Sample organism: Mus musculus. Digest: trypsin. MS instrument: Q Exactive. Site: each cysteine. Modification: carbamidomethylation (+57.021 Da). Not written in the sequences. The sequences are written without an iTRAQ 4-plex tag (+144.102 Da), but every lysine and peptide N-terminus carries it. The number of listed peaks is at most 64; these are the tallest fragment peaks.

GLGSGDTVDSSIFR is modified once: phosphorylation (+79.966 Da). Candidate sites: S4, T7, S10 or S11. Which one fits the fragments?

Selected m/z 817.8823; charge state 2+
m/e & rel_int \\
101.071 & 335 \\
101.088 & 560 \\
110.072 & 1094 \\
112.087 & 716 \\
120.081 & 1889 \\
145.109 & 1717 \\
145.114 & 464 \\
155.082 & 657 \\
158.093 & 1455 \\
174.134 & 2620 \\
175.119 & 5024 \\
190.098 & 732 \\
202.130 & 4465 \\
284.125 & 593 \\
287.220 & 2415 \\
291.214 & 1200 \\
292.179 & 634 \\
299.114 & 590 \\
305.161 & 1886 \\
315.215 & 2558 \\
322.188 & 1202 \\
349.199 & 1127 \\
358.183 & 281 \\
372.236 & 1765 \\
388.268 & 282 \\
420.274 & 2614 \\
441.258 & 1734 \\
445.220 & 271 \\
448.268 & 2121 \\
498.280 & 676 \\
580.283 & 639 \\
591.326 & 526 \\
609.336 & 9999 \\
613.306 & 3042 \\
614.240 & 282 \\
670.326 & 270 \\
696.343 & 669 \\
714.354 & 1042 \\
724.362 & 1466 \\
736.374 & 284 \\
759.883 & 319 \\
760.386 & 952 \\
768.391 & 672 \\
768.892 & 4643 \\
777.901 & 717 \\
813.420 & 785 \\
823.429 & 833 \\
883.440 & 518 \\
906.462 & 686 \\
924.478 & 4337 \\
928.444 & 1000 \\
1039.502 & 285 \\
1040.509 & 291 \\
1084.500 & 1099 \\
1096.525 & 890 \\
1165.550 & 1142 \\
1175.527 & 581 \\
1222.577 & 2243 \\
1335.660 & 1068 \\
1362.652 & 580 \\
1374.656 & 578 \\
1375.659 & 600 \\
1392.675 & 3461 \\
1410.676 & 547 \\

y_8 at 924.478, y_9 at 1039.502 and y_10 at 1096.525 can be matched with the modification on S4, but not with it on T7. The observation of y_5 at 609.336, y_6 at 724.362 and y_8 at 924.478 is consistent with S4 and inconsistent with S10. The evidence from y_5 at 609.336, y_6 at 724.362 and y_8 at 924.478 fits S4 and not S11. The modification is assigned to S4: GLGS[Phospho]GDTVDSSIFR.

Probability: 0.99
Fragment annotation:
m/z 175.119: y_1
m/z 322.188: y_2
m/z 609.336: y_5
m/z 724.362: y_6
m/z 823.429: y_7
m/z 924.478: y_8
m/z 1039.502: y_9
m/z 1096.525: y_10
m/z 202.130: b_1
m/z 315.215: b_2
m/z 372.236: b_3
m/z 158.093: y_1-NH3
m/z 305.161: y_2-NH3
m/z 591.326: y_5-H2O
m/z 906.462: y_8-H2O
m/z 1165.550: y_11-H3PO4
m/z 1222.577: y_12-H3PO4
m/z 1335.660: y_13-H3PO4
m/z 441.258: b_4-H3PO4
m/z 498.280: b_5-H3PO4
m/z 613.306: b_6-H3PO4
m/z 714.354: b_7-H3PO4
m/z 813.420: b_8-H3PO4
m/z 928.444: b_9-H3PO4
m/z 1362.652: b_13-H3PO4
m/z 174.134: a_1
m/z 287.220: a_2
m/z 768.892: precursor-H3PO4²⁺
m/z 112.087: immonium R-NH3
m/z 120.081: immonium F
m/z 145.109: cleaved tag
m/z 1040.509: y_9 M+1